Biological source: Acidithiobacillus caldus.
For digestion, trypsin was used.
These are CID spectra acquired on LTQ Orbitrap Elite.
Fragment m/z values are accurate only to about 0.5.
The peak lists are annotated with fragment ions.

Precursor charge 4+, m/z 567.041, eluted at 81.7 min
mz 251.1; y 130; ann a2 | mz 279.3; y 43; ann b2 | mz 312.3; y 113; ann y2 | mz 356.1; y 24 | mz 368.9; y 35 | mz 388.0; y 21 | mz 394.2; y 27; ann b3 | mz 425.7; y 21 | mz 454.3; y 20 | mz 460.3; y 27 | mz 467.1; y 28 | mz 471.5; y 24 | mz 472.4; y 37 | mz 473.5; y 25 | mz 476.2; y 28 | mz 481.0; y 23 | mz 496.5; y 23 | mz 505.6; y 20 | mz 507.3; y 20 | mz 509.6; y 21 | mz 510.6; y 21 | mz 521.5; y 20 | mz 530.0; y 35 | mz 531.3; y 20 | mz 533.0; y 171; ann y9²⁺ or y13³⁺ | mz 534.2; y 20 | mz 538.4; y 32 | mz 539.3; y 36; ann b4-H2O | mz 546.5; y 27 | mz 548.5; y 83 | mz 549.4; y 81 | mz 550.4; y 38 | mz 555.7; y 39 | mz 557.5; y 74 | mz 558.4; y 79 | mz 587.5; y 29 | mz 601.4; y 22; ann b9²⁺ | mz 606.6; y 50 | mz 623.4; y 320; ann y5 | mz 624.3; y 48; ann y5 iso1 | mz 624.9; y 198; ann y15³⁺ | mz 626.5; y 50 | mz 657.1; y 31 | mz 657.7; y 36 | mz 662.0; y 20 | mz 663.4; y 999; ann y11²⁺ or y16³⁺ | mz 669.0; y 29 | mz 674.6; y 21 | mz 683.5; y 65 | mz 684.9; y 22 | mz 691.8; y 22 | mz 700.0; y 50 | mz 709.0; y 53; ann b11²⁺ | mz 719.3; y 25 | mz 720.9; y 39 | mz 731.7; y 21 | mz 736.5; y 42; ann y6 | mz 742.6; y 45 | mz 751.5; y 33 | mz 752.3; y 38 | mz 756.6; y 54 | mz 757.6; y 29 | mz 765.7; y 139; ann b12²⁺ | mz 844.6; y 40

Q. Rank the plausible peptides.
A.
#1 DYDYLDRLFSQIIPDVHR (confident, 99%)

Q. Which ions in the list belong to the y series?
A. y2, y5, y6 and y15.